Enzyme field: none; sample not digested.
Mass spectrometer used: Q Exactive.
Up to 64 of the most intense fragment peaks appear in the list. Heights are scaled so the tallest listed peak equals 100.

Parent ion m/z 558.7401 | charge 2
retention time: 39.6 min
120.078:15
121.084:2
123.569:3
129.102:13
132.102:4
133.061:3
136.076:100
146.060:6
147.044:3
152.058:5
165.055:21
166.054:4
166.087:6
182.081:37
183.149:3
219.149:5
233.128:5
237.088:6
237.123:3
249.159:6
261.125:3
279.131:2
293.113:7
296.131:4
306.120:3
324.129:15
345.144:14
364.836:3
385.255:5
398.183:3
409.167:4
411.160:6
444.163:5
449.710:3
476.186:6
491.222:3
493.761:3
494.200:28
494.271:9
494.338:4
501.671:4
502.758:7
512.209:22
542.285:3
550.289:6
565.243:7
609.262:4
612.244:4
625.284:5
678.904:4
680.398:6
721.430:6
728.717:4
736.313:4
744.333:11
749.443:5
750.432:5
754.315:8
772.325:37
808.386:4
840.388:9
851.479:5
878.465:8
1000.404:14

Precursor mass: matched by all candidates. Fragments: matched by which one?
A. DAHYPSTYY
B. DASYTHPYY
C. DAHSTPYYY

Which one? C, DAHSTPYYY. The counts of b and y ions that match are 4 for A, 3 for B and 7 for C.

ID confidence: very strong
Annotated peaks:
ion	m/z
imm(Y)	136.076
b7+	772.325
y1+	182.081
b5-H2O+	494.200
b5+	512.209
b3+	324.129
y2+	345.144
a7+	744.333
b7-H2O+	754.315
b4+	411.160
internal PY-CO	233.128
b6+	609.262
a3+	296.131
b3-H2O+	306.120
internal PY	261.125